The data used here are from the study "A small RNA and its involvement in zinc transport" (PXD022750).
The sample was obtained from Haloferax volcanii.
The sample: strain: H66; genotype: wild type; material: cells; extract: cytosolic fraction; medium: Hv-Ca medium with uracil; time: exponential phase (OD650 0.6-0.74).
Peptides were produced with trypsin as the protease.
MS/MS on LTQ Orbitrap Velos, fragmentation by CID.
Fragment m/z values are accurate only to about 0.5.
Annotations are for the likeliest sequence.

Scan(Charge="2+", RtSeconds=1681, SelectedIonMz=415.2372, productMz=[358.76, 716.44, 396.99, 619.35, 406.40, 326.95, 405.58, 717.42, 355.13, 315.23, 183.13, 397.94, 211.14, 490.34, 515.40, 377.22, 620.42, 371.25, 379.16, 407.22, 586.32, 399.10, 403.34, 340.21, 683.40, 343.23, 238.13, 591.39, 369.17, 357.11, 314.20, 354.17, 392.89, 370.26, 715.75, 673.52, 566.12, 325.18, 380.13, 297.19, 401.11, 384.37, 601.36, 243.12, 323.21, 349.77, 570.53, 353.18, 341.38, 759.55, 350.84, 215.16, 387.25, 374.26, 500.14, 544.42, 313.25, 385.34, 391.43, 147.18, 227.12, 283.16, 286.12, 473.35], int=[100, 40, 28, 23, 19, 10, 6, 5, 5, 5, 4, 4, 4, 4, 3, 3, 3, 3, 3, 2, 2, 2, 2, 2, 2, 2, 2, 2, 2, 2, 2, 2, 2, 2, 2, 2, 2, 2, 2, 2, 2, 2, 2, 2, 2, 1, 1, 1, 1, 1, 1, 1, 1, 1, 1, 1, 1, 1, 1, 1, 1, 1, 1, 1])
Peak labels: a2 at 183.13, b2 at 211.14, b3 at 340.21, y6^2+ at 358.76, y3 at 377.22, prec-H2O^2+ at 406.40, y4 at 490.34, y5 at 619.35, y5 13C at 620.42, b6 at 683.40, y6 at 716.44, y6 13C at 717.42
Peptide candidates: {"LPEITEK": "98%"}
Chemical formula: C37H64N8O13; Calculated monoisotopic mass: 828.4593 Da; Matched intensity: 60%; Bonds covered: 5 of 6; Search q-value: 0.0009; Taxon: Haloferax volcanii; Order not shown by the fragments: T5-E6